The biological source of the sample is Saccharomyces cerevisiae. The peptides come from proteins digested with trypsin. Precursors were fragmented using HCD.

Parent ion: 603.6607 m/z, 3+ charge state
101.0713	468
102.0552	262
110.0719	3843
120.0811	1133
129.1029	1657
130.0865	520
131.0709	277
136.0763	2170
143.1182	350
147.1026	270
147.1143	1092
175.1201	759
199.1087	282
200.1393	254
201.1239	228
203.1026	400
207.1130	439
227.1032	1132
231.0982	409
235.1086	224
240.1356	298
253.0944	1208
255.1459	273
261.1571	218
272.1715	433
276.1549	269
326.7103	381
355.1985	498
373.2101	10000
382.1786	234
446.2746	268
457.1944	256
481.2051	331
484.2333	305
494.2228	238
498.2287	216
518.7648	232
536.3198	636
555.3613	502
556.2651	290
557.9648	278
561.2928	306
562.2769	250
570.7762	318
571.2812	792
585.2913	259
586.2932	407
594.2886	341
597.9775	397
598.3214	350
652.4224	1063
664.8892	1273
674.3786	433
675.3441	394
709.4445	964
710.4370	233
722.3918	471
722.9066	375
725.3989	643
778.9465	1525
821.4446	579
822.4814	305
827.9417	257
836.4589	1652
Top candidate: HDLDKEINLGPGILPR with a sodium ion in place of a proton (+21.982 Da) (unlocalised) (confidence 90%)
Protein match: 2-oxoglutarate dehydrogenase, mitochondrial (KGD1, P20967)
Residues: 171-186
Precursor neutral mass: 1807.960 Da
Labelled peaks:
110.0719: H immonium
175.1201: y1
253.0944: b2
255.1459: y2-NH3
272.1715: y2
326.7103: y6++
481.2051: b4
494.2228: b8++
555.3613: y5
570.7762: b10-NH3++
597.9775: precursor-NH3+++
652.4224: y6
664.8892: y12++
709.4445: y7
722.3918: y13++
778.9465: y14++
827.9417: y15-NH3++
836.4589: y15++